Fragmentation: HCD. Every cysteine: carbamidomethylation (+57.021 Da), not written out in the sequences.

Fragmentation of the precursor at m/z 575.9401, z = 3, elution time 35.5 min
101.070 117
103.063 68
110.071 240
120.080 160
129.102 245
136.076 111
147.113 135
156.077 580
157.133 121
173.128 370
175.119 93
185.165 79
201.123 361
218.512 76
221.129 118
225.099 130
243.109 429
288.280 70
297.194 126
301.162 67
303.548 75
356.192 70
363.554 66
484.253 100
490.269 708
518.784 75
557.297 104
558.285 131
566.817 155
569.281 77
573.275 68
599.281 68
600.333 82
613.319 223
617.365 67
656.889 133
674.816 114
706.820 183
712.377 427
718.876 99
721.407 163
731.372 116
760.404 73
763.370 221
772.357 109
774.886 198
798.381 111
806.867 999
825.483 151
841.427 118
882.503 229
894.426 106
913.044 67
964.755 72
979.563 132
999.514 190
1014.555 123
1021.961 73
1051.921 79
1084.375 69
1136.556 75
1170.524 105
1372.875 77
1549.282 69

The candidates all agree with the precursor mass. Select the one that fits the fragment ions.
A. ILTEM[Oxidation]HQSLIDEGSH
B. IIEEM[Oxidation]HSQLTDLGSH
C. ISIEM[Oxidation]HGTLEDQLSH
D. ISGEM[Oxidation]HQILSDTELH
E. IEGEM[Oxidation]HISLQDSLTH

C; ISIEM[Oxidation]HGTLEDQLSH.

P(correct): 99%
Fragment matches: 101.070 is immonium Q | 110.071 is immonium H | 156.077 is y1 | 173.128 is a2 | 201.123 is b2 | 225.099 is y2-H2O | 243.109 is y2 | 356.192 is y3 | 484.253 is y4 | 599.281 is y5 | 806.867 is y14^2